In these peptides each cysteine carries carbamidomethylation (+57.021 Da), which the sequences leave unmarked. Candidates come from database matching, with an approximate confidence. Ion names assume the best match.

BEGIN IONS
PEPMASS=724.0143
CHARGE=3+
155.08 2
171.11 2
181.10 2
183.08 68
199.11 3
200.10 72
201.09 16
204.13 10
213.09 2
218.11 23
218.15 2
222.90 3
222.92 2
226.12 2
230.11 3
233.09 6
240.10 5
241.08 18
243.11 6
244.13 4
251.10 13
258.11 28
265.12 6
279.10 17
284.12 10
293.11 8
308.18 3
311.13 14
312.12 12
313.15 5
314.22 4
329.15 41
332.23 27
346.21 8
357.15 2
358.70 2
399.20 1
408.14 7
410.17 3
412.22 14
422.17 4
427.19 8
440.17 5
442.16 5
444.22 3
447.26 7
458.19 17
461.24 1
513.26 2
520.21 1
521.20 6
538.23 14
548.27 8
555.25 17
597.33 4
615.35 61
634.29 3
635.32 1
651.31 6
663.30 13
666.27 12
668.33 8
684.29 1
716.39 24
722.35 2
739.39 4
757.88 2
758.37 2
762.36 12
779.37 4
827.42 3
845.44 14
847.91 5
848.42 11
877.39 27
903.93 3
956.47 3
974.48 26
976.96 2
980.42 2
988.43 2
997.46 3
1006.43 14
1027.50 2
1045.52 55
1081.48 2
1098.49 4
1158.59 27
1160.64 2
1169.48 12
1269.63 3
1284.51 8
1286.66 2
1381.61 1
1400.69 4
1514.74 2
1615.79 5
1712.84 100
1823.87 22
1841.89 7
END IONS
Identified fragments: y16 at 1712.84 | internal AQ at 200.10 | b2-H2O at 183.08 | y6 at 615.35 | y10 at 1045.52 | b3 at 329.15 | internal QE at 258.11 | y3 at 332.23 | y11 at 1158.59 | y9 at 974.48 | y7 at 716.39 | y17-H2O at 1823.87 | b4 at 458.19 | internal PTNNQ at 555.25 | b2 at 201.09 | internal PADK at 412.22 | b3-H2O at 311.13 | y8 at 845.44 | b3-NH3 at 312.12 | y16-NH3++ at 848.42 | y2 at 204.13 | internal PAD at 284.12 | internal PTNNQL at 668.33 | internal PTNN at 427.19 | y4 at 447.26 | y17 at 1841.89 | internal NQ at 243.11 | internal QE-H2O at 240.10 | internal PTN at 313.15 | y15 at 1615.79 | internal DK at 244.13 | y13 at 1400.69 | y6-H2O at 597.33 | y3-H2O at 314.22 | internal QE-CO at 230.11 | y9-H2O at 956.47 | y8-H2O at 827.42 | internal PT at 199.11 | y6++ at 308.18 | y12-NH3 at 1269.63 | y10-H2O at 1027.50 | y12 at 1286.66 | internal NNQ at 357.15 | y18-NH3++ at 976.96 | internal PT-CO at 171.11 | y7++ at 358.70 | internal PT-H2O at 181.10 | y14 at 1514.74 | y14++ at 757.88 | y12-NH3++ at 635.32
Assignment: (ac)-SAQEPTNNQLAEETPADKGK
Confidence: 0.99
Elemental formula: C89H144N26O37; Precursor error: +1.2 ppm; Bonds covered: 16 of 19; Species: Verticillium dahliae; Precursor neutral mass: 2169.021 Da; Order taken from the database: S1-A2, P15-A16, G19-K20

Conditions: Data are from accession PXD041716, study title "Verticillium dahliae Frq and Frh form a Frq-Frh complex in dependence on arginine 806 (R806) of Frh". The sample was sourced from Verticillium dahliae JR2. Proteins were proteolysed with trypsin. Spectrometer: Q Exactive HF. The peak lists were processed by MaxQuant, which moves fragments of known charge to their 1+ m/z.